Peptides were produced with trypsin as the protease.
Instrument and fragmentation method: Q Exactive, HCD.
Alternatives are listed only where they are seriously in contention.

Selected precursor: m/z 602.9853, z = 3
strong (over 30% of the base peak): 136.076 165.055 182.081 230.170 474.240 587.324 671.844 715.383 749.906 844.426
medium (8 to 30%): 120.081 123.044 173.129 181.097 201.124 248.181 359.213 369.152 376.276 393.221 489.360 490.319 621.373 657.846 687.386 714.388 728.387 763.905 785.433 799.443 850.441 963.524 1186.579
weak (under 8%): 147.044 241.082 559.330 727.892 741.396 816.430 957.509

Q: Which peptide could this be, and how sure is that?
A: [+229.1629]-EDLQELNDRLAVY (99%)

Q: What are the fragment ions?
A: 182.081 is y1, 621.373 is y5, 850.441 is y7, 963.524 is y8, 359.213 is b1, 474.240 is b2, 587.324 is b3, 715.383 is b4, 844.426 is b5, 957.509 is b6, 1186.579 is b8, 671.844 is b9++, 728.387 is b10++, 763.905 is b11++, 559.330 is a3, 687.386 is a4, 816.430 is a5, 136.076 is imm. Y, 230.170 is tag ion